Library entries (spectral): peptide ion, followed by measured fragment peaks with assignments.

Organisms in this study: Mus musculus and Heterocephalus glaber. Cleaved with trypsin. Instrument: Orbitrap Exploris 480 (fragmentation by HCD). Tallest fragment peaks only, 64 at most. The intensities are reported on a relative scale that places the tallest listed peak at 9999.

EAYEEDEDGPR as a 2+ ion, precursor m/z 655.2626
110.168; 1481
129.103; 5825
136.075; 8876 (imm. Y)
173.093; 2414 (a2)
183.078; 1669 (b2-H2O)
186.124; 1816
201.087; 2440 (b2)
227.927; 5805
227.959; 6616
265.119; 1554 (int YE-CO)
272.174; 2668 (y2)
282.143; 1476
293.115; 2500 (int YE)
329.194; 8622 (y3)
553.275; 4926
573.256; 1930 (y5)
668.300; 2614
688.293; 3625 (y6)
781.399; 1756
799.316; 2588 (y7-H2O)
817.340; 9999 (y7)
868.422; 4008
928.394; 1825
946.378; 8046 (y8)
997.453; 4731
1108.483; 3088
1109.440; 4311 (y9)
1125.518; 5663
1130.273; 1810
ID confidence: 99%

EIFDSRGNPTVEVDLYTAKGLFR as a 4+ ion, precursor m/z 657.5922
120.081; 5263 (imm. F)
129.066; 825
129.102; 2026
136.076; 1758 (imm. Y)
171.114; 1241 (int GL)
175.119; 1315 (y1)
181.097; 682
197.129; 2780
201.124; 1721 (int TV)
215.139; 9999 (a2)
225.124; 784 (b2-H2O)
227.952; 3405
229.118; 2226 (int VE)
243.134; 1467 (b2)
326.136; 855 (int EVD-H2O)
344.147; 974 (int EVD)
396.742; 1280 (y7(2+))
415.205; 1106 (int SRGN)
429.197; 1556
443.211; 769 (int VEVD)
467.224; 1027
478.274; 1628 (y8(2+))
478.782; 724
492.294; 4257 (y4)
527.260; 812
530.234; 817
534.814; 2190 (y9(2+))
541.258; 665
570.314; 964 (y15(3+))
592.329; 2263 (y10(2+))
620.391; 2844 (y5)
641.861; 2893 (y11(2+))
659.307; 672
677.299; 1996
681.360; 1122
691.425; 3464 (y6)
697.376; 1521 (y12-H2O(2+))
706.382; 3984 (y12(2+))
708.381; 1332 (y19(3+))
746.722; 893 (y20(3+))
755.917; 2639 (y13(2+))
790.076; 717
792.474; 7065 (y7)
795.747; 2717 (y21(3+))
806.436; 633 (y14(2+))
854.968; 661 (y15(2+))
857.399; 813
859.474; 953
859.991; 745
875.405; 929
901.419; 6142 (b8-H2O)
919.429; 903 (b8)
955.539; 6152 (y8)
974.473; 973
1055.509; 657
1068.617; 1944 (y9)
1081.512; 691
1082.513; 707
1099.516; 806 (b10-H2O)
1103.516; 1099
1183.652; 3386 (y10)
1282.719; 1108 (y11)
1317.596; 1466
1411.759; 769 (y12)
ID confidence: 99%

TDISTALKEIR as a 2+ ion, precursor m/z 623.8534
120.081; 1357
129.066; 1040
136.076; 461
147.077; 454
171.076; 597
173.128; 1991 (int IS-CO)
175.119; 1617 (y1)
183.113; 1887 (int IS-H2O)
189.087; 2164 (a2)
199.071; 662 (b2-H2O)
201.123; 2680 (int IS)
217.082; 5463 (b2)
227.931; 2023
227.963; 1093
231.112; 479
240.098; 1400
258.108; 1038
284.161; 496
288.204; 2362 (y2)
312.155; 1703 (b3-H2O)
322.188; 1004
330.166; 1334 (b3)
345.140; 1649
347.193; 773
399.187; 477 (b4-H2O)
415.755; 1027 (y7(2+))
417.247; 810 (y3)
441.204; 456
449.718; 920
459.279; 2502 (y8(2+))
469.224; 1053
476.264; 1427
515.817; 2339 (y9(2+))
540.262; 2783
545.342; 2353 (y4)
573.330; 742 (y10(2+))
577.310; 3498
614.850; 514 (parent-H2O(2+))
641.307; 5361
658.426; 2671 (y5)
724.379; 5449
729.464; 3403 (y6)
770.366; 553
788.376; 6230
830.509; 4550 (y7)
835.406; 1128
836.422; 540
852.435; 2610
881.515; 453
899.418; 872
916.436; 1510
917.552; 9999 (y8)
959.499; 448 (b9)
964.468; 981
981.475; 1506
982.479; 1649
1030.633; 1866 (y9)
1045.480; 1053
1046.460; 1116
1051.494; 578
1068.511; 2805
1115.493; 512
1132.505; 2019
1133.510; 2108
ID confidence: 99%

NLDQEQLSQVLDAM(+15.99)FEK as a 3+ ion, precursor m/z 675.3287
115.087; 1015
120.080; 2340 (imm. F)
129.103; 1565 (y1-H2O)
136.076; 936
147.114; 1075 (y1)
175.119; 879
183.113; 1608 (int LS-H2O)
185.165; 988
200.139; 6640 (a2)
201.124; 1044 (int LS)
216.098; 2397 (int SQ)
227.944; 8627
228.134; 2871 (b2)
244.093; 1765 (int DQ)
258.109; 861 (int QE)
334.108; 1313 (int DAM(+15.99))
343.165; 756 (b3)
369.142; 738
373.136; 1084 (int DQE)
386.162; 964
403.162; 822
419.227; 740
420.233; 1117
423.225; 1870 (y3)
430.209; 984
471.223; 1294 (b4)
489.253; 791
499.239; 800
501.199; 1344
506.264; 895 (y4-CH4SO)
517.247; 1319
529.351; 736
544.295; 1041
562.307; 1380
570.254; 1322 (y4)
577.302; 2436 (y5-CH4SO)
583.243; 1039 (b5-NH3)
600.261; 2531 (b5)
612.329; 731
614.281; 804
617.288; 1410
641.296; 4004 (y5)
642.347; 1396
692.323; 4548 (y6-CH4SO)
698.888; 1037
710.312; 784 (b6-H2O)
711.302; 1337 (b6-NH3)
728.323; 5473 (b6)
731.406; 1350
756.323; 7841 (y6)
805.409; 5156 (y7-CH4SO)
807.394; 742
824.377; 752 (b7-NH3)
825.401; 733
841.403; 2261 (b7)
869.407; 9999 (y7)
904.486; 2267
928.433; 890 (b8)
968.472; 4038 (y8)
969.488; 1443
1079.507; 1241 (y9-NH3)
1096.535; 1149 (y9)
1119.566; 1102 (y10-CH4SO)
1183.562; 1285 (y10)
ID confidence: 99%

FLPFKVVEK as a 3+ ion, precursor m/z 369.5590
120.081; 9999 (imm. F)
124.152; 166
129.102; 2368 (y1-H2O)
130.086; 796 (y1-NH3)
141.067; 268
147.113; 1189 (y1)
159.077; 322
183.113; 756
183.149; 234
187.072; 684
187.109; 435
199.145; 330 (int VV)
201.124; 178
213.123; 154
217.134; 2522 (int PF-CO)
227.944; 1226
233.165; 5122 (a2)
240.134; 2245
245.128; 998 (int PF)
258.144; 833 (y2-H2O)
261.161; 661 (b2)
268.129; 169
270.145; 506
272.186; 200
276.155; 923 (y2)
282.840; 247 (y7(3+))
298.141; 1438
317.130; 170
326.136; 197
327.240; 285 (int KVV)
341.185; 327
351.165; 346
355.235; 364
357.227; 307
373.224; 630 (int PFK)
375.228; 2042 (y3)
414.754; 273 (y7-H2O(2+))
418.518; 163
423.759; 3952 (y7(2+))
428.290; 174
439.518; 146
454.283; 292
456.283; 304 (y4-H2O)
472.290; 1011 (int PFKV)
474.295; 2298 (y4)
484.277; 179
486.276; 154
571.361; 448 (int PFKVV)
583.321; 298
602.388; 2439 (y5)
604.361; 166
682.393; 209
700.396; 355
731.449; 225 (y6-H2O)
749.456; 3427 (y6)
846.521; 206 (y7)
ID confidence: 99%